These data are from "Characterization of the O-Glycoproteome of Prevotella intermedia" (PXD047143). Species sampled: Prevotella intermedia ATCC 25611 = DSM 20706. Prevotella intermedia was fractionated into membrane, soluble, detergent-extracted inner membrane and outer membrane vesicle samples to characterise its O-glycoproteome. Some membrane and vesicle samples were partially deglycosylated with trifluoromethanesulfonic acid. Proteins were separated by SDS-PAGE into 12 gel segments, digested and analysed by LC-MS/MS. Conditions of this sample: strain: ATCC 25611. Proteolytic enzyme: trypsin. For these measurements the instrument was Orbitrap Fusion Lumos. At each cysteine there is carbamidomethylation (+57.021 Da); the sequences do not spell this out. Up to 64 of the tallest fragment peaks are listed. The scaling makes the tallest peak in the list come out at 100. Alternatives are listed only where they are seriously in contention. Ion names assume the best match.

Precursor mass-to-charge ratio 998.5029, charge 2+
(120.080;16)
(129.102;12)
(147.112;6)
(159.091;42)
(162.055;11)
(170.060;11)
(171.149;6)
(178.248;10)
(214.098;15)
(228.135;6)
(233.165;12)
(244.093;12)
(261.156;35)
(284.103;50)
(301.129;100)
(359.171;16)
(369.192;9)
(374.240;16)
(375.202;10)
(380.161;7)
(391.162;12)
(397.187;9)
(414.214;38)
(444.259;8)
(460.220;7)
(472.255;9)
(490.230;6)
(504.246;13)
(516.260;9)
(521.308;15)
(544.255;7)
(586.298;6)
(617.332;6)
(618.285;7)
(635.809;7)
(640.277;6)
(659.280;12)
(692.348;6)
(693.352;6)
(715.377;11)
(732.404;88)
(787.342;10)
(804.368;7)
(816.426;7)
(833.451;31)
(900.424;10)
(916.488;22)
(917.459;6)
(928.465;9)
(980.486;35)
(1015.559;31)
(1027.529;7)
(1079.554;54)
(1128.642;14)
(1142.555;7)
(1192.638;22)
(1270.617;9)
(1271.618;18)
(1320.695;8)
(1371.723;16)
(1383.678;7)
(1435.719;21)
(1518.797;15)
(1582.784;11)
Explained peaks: 120.080 (imm(F)) | 129.102 (y1-H2O) | 147.112 (y1) | 159.091 (imm(W)) | 228.135 (NL internal) | 244.093 (DQ internal) | 261.156 (y2) | 284.103 (b2-NH3) | 301.129 (b2) | 359.171 (PNF internal) | 374.240 (y3) | 375.202 (NLF internal) | 391.162 (FDQ internal) | 397.187 (b3-NH3) | 414.214 (b3) | 460.220 (TPNF internal) | 472.255 (PNFL internal) | 490.230 (NLFD internal) | 504.246 (LFDQ internal) | 521.308 (y4) | 544.255 (b4-NH3) | 586.298 (PNFLN internal) | 659.280 (b5-NH3) | 715.377 (y6-NH3) | 732.404 (y6) | 787.342 (b6-NH3) | 804.368 (b6) | 816.426 (y7-NH3) | 833.451 (y7) | 900.424 (b7-NH3) | 916.488 (y8-CH4SO) | 917.459 (b7) | 980.486 (y8) | 1015.559 (y9-CH4SO) | 1079.554 (y9) | 1128.642 (y10-CH4SO) | 1192.638 (y10) | 1320.695 (y11) | 1371.723 (y12-CH4SO) | 1435.719 (y12) | 1518.797 (y13-CH4SO) | 1582.784 (y13)
Proposed peptides:
* WNLFDQIVM[+15.9949]TPNFLNK (0.99)
PTMs: oxidation on M9
Formula: C93H138N22O25S
Theoretical neutral mass: 1994.9924 Da
Mass error: -0.6 ppm
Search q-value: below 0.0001
Precursor neutral mass: 1994.991 Da
Residues the ladder does not order: W1-N2, P11-N12